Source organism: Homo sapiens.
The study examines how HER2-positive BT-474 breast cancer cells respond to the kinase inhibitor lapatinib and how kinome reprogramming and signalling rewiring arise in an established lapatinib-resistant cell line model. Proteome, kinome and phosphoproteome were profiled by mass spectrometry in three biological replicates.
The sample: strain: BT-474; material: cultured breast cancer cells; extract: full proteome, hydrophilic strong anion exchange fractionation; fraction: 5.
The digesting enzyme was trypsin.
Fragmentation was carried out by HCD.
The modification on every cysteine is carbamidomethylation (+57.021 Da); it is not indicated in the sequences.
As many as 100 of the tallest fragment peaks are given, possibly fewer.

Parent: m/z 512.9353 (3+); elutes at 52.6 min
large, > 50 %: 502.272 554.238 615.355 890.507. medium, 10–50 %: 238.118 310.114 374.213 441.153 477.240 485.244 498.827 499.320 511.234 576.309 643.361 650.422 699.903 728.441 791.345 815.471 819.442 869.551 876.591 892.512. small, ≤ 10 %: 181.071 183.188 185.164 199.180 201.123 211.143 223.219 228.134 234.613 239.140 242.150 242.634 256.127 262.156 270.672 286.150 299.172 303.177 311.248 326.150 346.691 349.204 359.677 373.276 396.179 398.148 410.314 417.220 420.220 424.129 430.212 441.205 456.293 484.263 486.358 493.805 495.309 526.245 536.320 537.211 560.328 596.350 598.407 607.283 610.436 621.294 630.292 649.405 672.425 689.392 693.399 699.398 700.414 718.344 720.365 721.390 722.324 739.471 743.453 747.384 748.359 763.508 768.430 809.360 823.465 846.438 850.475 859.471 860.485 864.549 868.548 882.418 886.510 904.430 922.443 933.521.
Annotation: [(303.177, "y2"), (374.213, "y3"), (502.272, "y4"), (615.355, "y5"), (728.441, "y6"), (815.471, "y7"), (886.510, "y8"), (181.071, "b1"), (310.114, "b2"), (441.153, "b3"), (554.238, "b4"), (326.150, "b5 2+"), (722.324, "b6"), (809.360, "b7"), (922.443, "b8"), (286.150, "y2-NH3"), (484.263, "y4-H2O"), (485.244, "y4-NH3"), (791.345, "b7-H2O"), (396.179, "b7-H2O 2+"), (904.430, "b8-H2O"), (526.245, "a4"), (238.118, "internal PAS-H2O"), (256.127, "internal PAS")]
Proposed sequence: (+43.01)-HEMLPASLIQAQR
Match probability: 0.99
Elemental formula: C65H109N21O20S
Monoisotopic mass: 1535.7878 Da
Share of listed intensity explained: 41%
Backbone bonds with an ion: 11 of 12
Source protein: 6-phosphogluconate dehydrogenase, decarboxylating (PGD, P52209)
Protein positions: 435-447
Neutral mass: 1535.784 Da
Residues whose order the peaks leave open: Q12-R13